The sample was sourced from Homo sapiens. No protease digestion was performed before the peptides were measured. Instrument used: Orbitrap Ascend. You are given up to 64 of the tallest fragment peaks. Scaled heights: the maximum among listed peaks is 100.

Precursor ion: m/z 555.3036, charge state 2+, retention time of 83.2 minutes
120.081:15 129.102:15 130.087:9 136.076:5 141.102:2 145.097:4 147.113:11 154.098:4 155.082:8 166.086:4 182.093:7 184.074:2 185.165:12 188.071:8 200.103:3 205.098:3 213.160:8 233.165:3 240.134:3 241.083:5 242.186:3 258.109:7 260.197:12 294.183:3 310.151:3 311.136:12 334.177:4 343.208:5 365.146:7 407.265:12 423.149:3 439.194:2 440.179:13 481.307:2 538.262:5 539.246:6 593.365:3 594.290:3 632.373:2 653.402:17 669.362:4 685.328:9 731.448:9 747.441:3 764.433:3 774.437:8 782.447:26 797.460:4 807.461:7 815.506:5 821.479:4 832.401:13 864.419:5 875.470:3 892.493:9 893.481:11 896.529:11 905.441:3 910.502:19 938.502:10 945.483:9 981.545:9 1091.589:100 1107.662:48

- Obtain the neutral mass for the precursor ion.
  With 1.00728 as the proton mass, (m/z − 1.00728) × 2 = 1108.593 Da.

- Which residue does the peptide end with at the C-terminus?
  Lysine (K)

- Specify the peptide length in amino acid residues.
  It has 9 residues.

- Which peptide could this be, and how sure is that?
  - QAQEVFFLK (confidence 0.99)

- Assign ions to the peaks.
  120.081 is Imm-F; 129.102 is y(1)-H2O; 130.087 is y(1)-NH3; 147.113 is y(1); 182.093 is b(2)-H2O; 200.103 is b(2); 242.186 is y(2)-H2O; 258.109 is int(QE); 260.197 is y(2); 310.151 is b(3)-H2O; 311.136 is b(3)-NH3; 407.265 is y(3); 439.194 is b(4)-H2O; 440.179 is b(4)-NH3; 538.262 is b(5)-H2O; 539.246 is b(5)-NH3; 653.402 is y(5); 685.328 is b(6)-H2O; 764.433 is y(6)-H2O; 782.447 is y(6); 832.401 is b(7)-H2O; 892.493 is y(7)-H2O; 893.481 is y(7)-NH3; 910.502 is y(7); 945.483 is b(8)-H2O; 981.545 is y(8)
Looks chimeric with: VLVKVFEKF, 2+, precursor 554.84. Ions: 166.086 is y(1); 213.160 is b(2); 294.183 is y(2); 669.362 is y(5); 797.460 is y(6); 815.506 is b(7); 896.529 is y(7)